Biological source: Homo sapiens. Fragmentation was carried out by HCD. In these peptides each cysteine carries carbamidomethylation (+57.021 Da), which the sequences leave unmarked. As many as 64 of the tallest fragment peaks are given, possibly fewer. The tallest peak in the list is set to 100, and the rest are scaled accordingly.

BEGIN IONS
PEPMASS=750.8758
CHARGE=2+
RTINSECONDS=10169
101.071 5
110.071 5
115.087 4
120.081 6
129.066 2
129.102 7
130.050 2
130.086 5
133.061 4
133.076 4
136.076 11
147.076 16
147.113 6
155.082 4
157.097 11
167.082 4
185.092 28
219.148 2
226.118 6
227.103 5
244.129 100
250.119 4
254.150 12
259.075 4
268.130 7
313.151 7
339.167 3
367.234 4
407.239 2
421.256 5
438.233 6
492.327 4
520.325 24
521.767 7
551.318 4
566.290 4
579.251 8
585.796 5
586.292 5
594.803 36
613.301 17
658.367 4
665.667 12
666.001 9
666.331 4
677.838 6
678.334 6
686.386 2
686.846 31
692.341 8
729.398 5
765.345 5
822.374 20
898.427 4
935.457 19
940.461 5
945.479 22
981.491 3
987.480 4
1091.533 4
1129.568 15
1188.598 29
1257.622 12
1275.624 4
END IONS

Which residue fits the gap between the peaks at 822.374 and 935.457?
A residue mass of 113.084, that of leucine or isoleucine (L/I), matches the observed gap of 113.083.

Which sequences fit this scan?
GAPSPGVLGPHASEPQ
Estimated confidence: confident, 99%

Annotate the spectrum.
- a2, 101.071
- H immonium, 110.071
- b2, 129.066
- int(GV-CO), 129.102
- y1-NH3, 130.050
- y1, 147.076
- int(PG), 155.082
- int(GV), 157.097
- int(PS-H2O), 167.082
- int(PS), 185.092
- b3, 226.118
- y2-NH3, 227.103
- y2, 244.129
- int(PGV), 254.150
- b4, 313.151
- int(PSPG), 339.167
- int(PGVL), 367.234
- int(PSPGV), 438.233
- int(PSPGVL), 551.318
- b7, 566.290
- y12-H2O 2+, 585.796
- y12-NH3 2+, 586.292
- y12 2+, 594.803
- b15 2+, 677.838
- y14-NH3 2+, 678.334
- y14 2+, 686.846
- y7, 765.345
- y8, 822.374
- y9, 935.457
- y12, 1188.598
- b14, 1257.622
- y13, 1275.624

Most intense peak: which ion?
The ion y2 gives the peak at m/z 244.129; it corresponds to the last 2 residues (PQ), charge 1+.

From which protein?
Serine/threonine-protein kinase PAK 4 (PAK4, O96013), residues 255 to 270.

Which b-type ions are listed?
b2, b3, b4, b7, b14 and b15.